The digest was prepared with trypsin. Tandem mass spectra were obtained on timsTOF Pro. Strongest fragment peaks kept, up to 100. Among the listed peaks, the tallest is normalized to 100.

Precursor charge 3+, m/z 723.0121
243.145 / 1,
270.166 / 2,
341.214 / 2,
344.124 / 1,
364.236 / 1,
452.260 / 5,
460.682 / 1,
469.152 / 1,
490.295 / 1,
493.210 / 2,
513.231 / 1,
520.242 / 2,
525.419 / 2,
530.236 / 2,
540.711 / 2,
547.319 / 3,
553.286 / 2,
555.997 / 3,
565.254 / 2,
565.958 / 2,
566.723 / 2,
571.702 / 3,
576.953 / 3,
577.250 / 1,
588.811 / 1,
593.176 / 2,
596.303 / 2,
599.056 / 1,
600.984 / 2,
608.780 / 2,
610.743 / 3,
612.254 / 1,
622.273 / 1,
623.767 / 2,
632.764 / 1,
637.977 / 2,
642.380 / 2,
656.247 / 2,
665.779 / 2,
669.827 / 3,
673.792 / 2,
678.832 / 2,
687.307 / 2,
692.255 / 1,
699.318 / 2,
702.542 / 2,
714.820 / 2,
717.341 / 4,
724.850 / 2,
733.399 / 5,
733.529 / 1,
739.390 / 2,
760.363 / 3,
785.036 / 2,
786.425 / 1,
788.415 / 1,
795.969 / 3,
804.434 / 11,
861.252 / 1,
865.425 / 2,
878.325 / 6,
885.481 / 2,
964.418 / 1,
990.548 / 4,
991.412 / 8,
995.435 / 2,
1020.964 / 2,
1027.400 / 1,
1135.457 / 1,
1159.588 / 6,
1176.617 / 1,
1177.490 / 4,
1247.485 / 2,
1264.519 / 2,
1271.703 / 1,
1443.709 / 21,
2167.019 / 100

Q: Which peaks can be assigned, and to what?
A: 490.295 y4 | 547.319 y5 | 733.399 y6 | 804.434 y7 | 452.260 y8²⁺ | 1176.617 y10 | 588.811 y10²⁺ | 692.255 b6 | 878.325 b8 | 991.412 b9 | 1177.490 b10 | 1264.519 b11 | 632.764 b11²⁺ | 786.425 y7-H2O | 1159.588 y10-NH3 | 1247.485 b11-NH3 | 673.792 b12-NH3²⁺ | 717.341 precursor-NH3³⁺ | 2167.019 precursor

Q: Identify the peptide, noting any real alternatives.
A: [Gln->pyro-Glu]-QEQAHDDAIWSVAWGTNKK
Match confidence: 99%